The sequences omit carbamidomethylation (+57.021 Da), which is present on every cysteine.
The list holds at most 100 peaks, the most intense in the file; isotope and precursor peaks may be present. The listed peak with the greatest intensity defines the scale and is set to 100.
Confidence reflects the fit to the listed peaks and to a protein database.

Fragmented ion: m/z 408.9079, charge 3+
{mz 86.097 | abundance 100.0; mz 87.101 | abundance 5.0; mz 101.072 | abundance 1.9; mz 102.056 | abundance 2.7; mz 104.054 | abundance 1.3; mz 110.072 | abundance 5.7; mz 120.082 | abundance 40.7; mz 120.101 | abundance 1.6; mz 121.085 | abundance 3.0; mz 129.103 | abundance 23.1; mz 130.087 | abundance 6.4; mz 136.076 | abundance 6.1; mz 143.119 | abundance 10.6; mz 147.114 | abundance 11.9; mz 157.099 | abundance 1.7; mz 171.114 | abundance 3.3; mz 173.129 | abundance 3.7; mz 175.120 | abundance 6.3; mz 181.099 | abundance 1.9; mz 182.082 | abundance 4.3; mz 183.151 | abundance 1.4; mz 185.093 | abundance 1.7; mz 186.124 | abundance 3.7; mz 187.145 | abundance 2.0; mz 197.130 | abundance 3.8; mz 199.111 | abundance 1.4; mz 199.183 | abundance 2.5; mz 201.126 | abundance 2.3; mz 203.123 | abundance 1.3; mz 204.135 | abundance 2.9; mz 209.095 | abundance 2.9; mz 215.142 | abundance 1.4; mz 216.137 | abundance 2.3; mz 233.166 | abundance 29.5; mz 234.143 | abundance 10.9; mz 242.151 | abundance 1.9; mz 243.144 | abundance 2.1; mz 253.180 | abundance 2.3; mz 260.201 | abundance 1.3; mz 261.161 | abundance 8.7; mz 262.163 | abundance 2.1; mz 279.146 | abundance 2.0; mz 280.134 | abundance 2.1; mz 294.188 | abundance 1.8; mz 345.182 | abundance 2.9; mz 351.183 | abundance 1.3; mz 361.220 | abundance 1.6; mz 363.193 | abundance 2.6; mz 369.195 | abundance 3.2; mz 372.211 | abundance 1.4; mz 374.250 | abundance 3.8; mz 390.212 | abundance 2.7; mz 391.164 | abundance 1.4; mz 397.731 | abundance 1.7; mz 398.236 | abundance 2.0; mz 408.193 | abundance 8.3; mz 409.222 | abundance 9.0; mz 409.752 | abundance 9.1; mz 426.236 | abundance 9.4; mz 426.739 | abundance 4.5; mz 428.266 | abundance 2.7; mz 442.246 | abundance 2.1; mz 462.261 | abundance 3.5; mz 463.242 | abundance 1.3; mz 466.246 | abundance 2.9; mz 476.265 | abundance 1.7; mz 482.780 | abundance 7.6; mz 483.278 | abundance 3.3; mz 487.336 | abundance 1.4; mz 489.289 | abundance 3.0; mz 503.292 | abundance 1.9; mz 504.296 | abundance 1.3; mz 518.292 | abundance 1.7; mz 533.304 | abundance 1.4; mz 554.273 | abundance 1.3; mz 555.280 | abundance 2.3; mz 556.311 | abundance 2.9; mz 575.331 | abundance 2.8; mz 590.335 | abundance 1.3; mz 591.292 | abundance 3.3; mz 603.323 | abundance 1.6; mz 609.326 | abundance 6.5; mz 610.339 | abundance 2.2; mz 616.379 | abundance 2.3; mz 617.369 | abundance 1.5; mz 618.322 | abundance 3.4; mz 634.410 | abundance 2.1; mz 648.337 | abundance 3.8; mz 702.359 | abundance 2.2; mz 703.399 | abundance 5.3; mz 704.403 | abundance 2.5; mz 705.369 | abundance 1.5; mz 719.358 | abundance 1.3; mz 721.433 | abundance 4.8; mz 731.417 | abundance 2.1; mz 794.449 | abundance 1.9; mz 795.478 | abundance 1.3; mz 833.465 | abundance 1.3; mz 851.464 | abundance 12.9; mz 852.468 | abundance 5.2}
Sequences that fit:
1) LFIGGKFVESK (99%)
PTMs: none
Molecular formula: C59H93N13O15
Precursor mass error: +8.5 ppm
Share of listed intensity explained: 66%
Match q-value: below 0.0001
Species: Homo sapiens
Residues the ladder does not order: G5-K6
Ions assigned: 147.114 (y1); 234.143 (y2); 363.193 (y3); 462.261 (y4); 609.326 (y5); 794.449 (y7); 397.731 (y7²⁺); 851.464 (y8); 426.236 (y8²⁺); 482.780 (y9²⁺); 556.311 (y10²⁺); 261.161 (b2); 374.250 (b3); 616.379 (b6); 129.103 (y1-H2O); 130.087 (y1-NH3); 216.137 (y2-H2O); 345.182 (y3-H2O); 833.465 (y8-H2O); 233.166 (a2); 143.119 (internal IG-CO); 171.114 (internal IG); 186.124 (internal GK); 243.144 (internal GGK); 86.097 (immonium L/I); 102.056 (immonium E); 120.082 (immonium F); 87.101 (immonium L/I+i); 121.085 (immonium F+i); 262.163 (b2+i); 426.739 (y8²⁺+i); 483.278 (y9²⁺+i); 852.468 (y8+i)

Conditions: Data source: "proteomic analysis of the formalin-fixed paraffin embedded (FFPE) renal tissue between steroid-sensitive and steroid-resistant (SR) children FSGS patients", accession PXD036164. Sampled organism(s): Homo sapiens. Digestion enzyme: trypsin. Setup: Q Exactive HF, HCD.